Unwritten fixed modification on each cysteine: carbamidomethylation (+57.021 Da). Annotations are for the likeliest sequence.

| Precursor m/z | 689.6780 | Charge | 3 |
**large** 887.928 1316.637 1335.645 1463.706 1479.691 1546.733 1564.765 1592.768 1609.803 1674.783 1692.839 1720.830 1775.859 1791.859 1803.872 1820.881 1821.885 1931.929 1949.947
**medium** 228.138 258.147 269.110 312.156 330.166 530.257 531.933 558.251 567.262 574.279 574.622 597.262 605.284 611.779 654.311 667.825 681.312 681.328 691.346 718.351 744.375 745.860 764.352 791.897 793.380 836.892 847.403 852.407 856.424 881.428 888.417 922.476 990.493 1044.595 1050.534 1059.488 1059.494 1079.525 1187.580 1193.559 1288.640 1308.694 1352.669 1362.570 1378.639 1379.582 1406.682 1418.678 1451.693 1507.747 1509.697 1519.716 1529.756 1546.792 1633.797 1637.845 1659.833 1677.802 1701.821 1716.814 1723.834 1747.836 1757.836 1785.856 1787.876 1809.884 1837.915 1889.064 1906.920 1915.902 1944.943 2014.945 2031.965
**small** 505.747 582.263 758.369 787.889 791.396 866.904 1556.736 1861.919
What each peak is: 258.147 (b_3), 330.166 (y_3-NH3), 530.257 (a_7), 558.251 (b_7), 597.262 (b_8-H2O), 654.311 (y_11-NH3^2+), 787.889 (b_16-H2O^2+), 852.407 (b_17-NH3^2+), 990.493 (y_19^2+), 1050.534 (b_12), 1187.580 (b_13), 1288.640 (a_14), 1316.637 (b_14), 1451.693 (a_15), 1479.691 (b_15), 1592.768 (b_16), 1677.802 (y_15-H2O), 1692.839 (a_17), 1720.830 (b_17), 1791.859 (y_17-H2O), 1803.872 (b_18-H2O), 1809.884 (y_17), 1821.885 (b_18), 1931.929 (b_19-H2O), 1949.947 (b_19)
Best candidate: SGIGGADGKHGLHEYLQTQV
Assignment confidence: almost certain, 98%
Formula: C89H139N27O30
Precursor mass error: -2.9 ppm
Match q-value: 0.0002
Species: Escherichia coli
Measured neutral mass: 2066.012 Da
Specificity: one end was not made by the enzyme

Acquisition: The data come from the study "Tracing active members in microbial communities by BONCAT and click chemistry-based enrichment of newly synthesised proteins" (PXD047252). The study's record names Saccharomyces cerevisiae and Escherichia coli str. K-12 substr. W3110. The sample: extract: newly synthesised protein eluate (amino acid-blocked streptavidin beads). The digesting enzyme was trypsin. What were the spectra measured on? Bruker Daltonics timsTOF series.